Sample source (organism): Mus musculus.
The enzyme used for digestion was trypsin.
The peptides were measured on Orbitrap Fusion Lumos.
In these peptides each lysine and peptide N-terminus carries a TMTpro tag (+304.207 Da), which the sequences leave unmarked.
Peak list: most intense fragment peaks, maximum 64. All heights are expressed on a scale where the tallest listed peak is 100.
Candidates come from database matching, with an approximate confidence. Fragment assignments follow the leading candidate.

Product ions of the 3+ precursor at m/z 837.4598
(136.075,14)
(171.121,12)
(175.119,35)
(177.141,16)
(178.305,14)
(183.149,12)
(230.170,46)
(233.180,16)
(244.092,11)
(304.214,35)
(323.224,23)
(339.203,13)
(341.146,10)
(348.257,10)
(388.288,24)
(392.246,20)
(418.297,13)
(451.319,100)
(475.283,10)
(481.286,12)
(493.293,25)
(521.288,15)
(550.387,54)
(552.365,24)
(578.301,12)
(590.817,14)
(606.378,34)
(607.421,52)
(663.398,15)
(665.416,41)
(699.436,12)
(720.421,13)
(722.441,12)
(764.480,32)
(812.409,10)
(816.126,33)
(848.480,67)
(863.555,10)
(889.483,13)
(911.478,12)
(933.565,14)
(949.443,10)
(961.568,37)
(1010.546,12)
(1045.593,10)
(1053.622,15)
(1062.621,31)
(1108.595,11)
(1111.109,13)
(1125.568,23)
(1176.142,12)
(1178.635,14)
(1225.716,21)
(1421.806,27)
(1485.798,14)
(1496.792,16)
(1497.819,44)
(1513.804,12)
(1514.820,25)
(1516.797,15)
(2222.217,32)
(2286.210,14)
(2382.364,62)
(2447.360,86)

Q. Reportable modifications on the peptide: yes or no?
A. Yes, the following: oxidation on M8 and oxidation on M13.

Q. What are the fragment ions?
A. 136.08 imm Y | 175.12 y1 | 304.21 y2++ | 392.25 b1 | 475.28 b2-H2O | 493.29 b2 | 606.38 b3 | 607.42 y2 | 663.40 b4 | 720.42 b5 | 722.44 y3 | 816.13 precursor-CH4SO+++ | 848.48 b6 | 933.57 a7 | 961.57 b7 | 1062.62 y7-CH4SO | 1108.60 b8 | 1485.80 b11

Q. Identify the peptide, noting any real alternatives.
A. STIGGQIM[Oxidation]YLTGM[Oxidation]VDKR (confidence 99%)

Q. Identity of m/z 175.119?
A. For m/z 175.119, the assignment is y1: the last residue (R), charge 1+.